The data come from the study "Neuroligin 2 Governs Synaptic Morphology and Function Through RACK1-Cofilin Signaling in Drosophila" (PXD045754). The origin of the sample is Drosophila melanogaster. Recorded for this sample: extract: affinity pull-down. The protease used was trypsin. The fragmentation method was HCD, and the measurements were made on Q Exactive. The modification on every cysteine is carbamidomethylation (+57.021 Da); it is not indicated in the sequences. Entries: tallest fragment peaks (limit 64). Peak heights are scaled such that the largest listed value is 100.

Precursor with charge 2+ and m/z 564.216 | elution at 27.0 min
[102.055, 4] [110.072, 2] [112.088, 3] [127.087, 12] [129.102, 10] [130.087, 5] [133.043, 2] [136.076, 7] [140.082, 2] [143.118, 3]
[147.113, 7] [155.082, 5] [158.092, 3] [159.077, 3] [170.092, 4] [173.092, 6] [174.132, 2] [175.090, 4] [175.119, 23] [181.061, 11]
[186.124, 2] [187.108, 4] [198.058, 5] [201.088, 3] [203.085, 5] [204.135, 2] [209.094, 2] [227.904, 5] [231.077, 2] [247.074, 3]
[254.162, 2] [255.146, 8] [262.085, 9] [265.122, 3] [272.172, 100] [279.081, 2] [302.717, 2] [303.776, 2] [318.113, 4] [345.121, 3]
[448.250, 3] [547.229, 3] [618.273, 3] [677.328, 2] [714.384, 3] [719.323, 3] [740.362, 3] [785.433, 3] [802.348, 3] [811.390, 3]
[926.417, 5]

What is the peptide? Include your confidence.
#1 NM(+15.99)M(+15.99)TACDPR (firm, 99%)

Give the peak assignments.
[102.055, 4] [?] [110.072, 2] [?] [112.088, 3] [R-NH3 immonium] [127.087, 12] [?] [129.102, 10] [?] [130.087, 5] [?] [133.043, 2] [C(cam) immonium] [136.076, 7] [?] [140.082, 2] [?] [143.118, 3] [?]
[147.113, 7] [?] [155.082, 5] [int(TA-H2O)] [158.092, 3] [y1-NH3+] [159.077, 3] [?] [170.092, 4] [?] [173.092, 6] [int(TA)] [174.132, 2] [?] [175.090, 4] [?] [175.119, 23] [y1+] [181.061, 11] [?]
[186.124, 2] [?] [187.108, 4] [?] [198.058, 5] [?] [201.088, 3] [?] [203.085, 5] [?] [204.135, 2] [?] [209.094, 2] [?] [227.904, 5] [?] [231.077, 2] [?] [247.074, 3] [?]
[254.162, 2] [y2-H2O+] [255.146, 8] [y2-NH3+] [262.085, 9] [b2+] [265.122, 3] [?] [272.172, 100] [y2+] [279.081, 2] [?] [302.717, 2] [?] [303.776, 2] [?] [318.113, 4] [?] [345.121, 3] [b3-CH4SO+]
[448.250, 3] [?] [547.229, 3] [y4+] [618.273, 3] [?] [677.328, 2] [?] [714.384, 3] [?] [719.323, 3] [?] [740.362, 3] [?] [785.433, 3] [?] [802.348, 3] [y7-CH4SO+] [811.390, 3] [?]
[926.417, 5] [?]

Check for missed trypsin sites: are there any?
None.